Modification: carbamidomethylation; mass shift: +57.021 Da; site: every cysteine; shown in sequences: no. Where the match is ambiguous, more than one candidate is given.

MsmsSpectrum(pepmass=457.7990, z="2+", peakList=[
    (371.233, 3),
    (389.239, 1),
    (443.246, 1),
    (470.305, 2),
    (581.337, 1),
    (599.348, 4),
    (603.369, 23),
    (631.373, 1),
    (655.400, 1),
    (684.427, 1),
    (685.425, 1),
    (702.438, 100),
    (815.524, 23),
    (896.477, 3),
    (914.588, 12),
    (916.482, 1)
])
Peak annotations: y(3) at 389.24 | internal VK(hib)E at 443.25 | y(4) at 603.37 | b(5) at 655.40 | y(5)-H2O at 684.43 | y(5) at 702.44 | y(6) at 815.52 | precursor at 914.59
Matches:
#1 VIVK(hib)ELK (45%)
#2 VLVK(hib)ELK (45%)
Neutral mass: 913.583 Da

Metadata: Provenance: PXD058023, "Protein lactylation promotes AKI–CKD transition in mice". Organism(s): Mus musculus. The sample: material: kidney. Protein cleavage by trypsin. Acquired on timsTOF Pro. Charge deconvolution was applied to those fragments whose charge was readable.